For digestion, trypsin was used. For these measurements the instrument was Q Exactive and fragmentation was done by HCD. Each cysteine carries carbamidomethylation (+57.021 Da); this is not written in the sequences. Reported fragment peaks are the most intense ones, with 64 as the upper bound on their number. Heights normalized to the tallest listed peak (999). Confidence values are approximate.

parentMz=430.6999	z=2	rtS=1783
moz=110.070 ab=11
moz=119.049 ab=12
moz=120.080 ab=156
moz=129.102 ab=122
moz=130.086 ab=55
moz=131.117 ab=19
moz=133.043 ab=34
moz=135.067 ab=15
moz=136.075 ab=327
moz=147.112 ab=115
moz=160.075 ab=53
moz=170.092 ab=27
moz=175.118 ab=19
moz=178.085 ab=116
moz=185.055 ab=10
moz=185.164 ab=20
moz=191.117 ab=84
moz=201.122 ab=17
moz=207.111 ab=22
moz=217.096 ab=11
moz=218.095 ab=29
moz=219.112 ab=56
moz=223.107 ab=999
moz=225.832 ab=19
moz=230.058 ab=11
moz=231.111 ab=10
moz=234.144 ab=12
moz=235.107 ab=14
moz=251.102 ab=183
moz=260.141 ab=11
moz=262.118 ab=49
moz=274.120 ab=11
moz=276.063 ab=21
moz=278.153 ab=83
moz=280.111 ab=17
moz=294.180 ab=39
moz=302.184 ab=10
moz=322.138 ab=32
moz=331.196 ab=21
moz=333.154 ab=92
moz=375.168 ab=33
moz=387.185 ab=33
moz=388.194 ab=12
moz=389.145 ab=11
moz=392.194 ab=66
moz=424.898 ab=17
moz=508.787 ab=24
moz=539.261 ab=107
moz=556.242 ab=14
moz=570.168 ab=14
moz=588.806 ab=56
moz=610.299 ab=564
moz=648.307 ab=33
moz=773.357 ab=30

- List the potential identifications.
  {"SYAFNMK": "near certain, 99%"}

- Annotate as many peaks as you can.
  223.107 [a2], 610.299 [y5], 136.075 [immonium Y], 251.102 [b2], 120.080 [immonium F], 129.102 [y1-H2O], 147.112 [y1], 539.261 [y4], 333.154 [internal AFN], 191.117 [internal AF-CO], 278.153 [y2], 392.194 [y3], 219.112 [internal AF], 130.086 [y1-NH3], 262.118 [internal FN], 375.168 [y3-NH3], 387.185 [y6++], 322.138 [b3], 773.357 [y6], 207.111 [internal YA-CO], 235.107 [internal YA], 260.141 [y2-H2O]